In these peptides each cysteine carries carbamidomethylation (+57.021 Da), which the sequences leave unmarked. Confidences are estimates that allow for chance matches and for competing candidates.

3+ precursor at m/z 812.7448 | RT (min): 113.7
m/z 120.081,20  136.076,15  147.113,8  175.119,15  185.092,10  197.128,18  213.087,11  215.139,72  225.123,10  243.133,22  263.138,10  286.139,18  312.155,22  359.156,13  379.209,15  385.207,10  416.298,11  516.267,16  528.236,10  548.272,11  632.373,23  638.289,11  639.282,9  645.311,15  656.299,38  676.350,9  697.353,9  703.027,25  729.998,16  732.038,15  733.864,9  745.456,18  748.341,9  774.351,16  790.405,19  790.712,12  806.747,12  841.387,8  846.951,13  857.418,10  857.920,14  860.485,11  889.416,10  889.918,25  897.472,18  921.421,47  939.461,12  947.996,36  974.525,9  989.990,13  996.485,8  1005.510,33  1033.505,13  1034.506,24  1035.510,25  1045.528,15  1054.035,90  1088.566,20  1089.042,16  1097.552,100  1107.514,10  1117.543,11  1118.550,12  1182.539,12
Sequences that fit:
  EISPDTTLLDLQNNDISELRK with a sodium ion in place of a proton (+21.982 Da) (unlocalised) | 90%
Protein match: Biglycan (BGN, P21810); Observed mass: 2435.213 Da
Assignments: 1097.552 (y19++), 1054.035 (y18++), 215.139 (a2), 947.996 (y16++), 1005.510 (y17++), 703.027 (y18+++), 632.373 (y5), 243.133 (b2), 312.155 (b3-H2O), 1088.566 (y9), 790.405 (y13++), 745.456 (y6), 897.472 (y15++), 1089.042 (y19-NH3++), 1045.528 (y18-NH3++), 732.038 (y19+++), 846.951 (y14++), 806.747 (parent-H2O+++), 416.298 (y3), 860.485 (y7), 213.087 (int(PD)), 185.092 (int(SP)), 857.418 (b8), 225.123 (b2-H2O), 1107.514 (b10), 733.864 (y12++), 974.525 (y8), 147.113 (y1)

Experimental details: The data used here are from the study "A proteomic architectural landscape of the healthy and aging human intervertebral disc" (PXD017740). The specimen is from Homo sapiens. Recorded for this sample: material: intervertebral disc; extract: 4M guanidine hydrochloride extract, tryptic peptides; fraction: high pH reversed-phase fraction 2. Proteolysis was carried out with trypsin. The instrument was Orbitrap Fusion Lumos, and the fragmentation method was HCD.